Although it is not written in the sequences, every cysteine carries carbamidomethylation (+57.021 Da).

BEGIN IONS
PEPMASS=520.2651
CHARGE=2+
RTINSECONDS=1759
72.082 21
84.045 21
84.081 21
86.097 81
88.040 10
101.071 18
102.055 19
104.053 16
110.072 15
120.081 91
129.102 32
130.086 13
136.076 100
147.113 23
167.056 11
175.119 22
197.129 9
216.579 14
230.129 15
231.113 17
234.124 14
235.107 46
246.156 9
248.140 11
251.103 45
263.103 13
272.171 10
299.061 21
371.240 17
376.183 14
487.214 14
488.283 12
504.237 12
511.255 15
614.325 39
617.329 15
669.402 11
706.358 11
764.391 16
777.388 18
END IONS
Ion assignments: y1 (147.113), y3 (376.183), y4 (504.237), y5 (617.329), y6 (764.391), y1-H2O (129.102), y1-NH3 (130.086), y4-NH3 (487.214), a1 (101.071), a2 (248.140), precursor-H2O++ (511.255), imm. Q-NH3 (84.045), imm. K-NH3 (84.081), imm. L/I (86.097), imm. D (88.040), imm. F (120.081)
Proposed sequence: QFFLQNDK
Assignment confidence: 0.99
PTMs: none | Formula: C48H70N12O14 | Precursor error: +2.1 ppm | Explained intensity: 44% | Protein's organism: Giardia duodenalis | Order not fixed by the main ion series: Q1-F2, N6-D7

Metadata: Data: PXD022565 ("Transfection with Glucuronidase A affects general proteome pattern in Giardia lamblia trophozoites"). The sample was prepared from Giardia duodenalis assemblage B. Experimental condition: strain: WBC6; material: trophozoites; genotype: wild type (untransfected); medium: modified TYI-S-33. enzyme=trypsin. MS2 spectra: HCD, acquired on Q Exactive HF.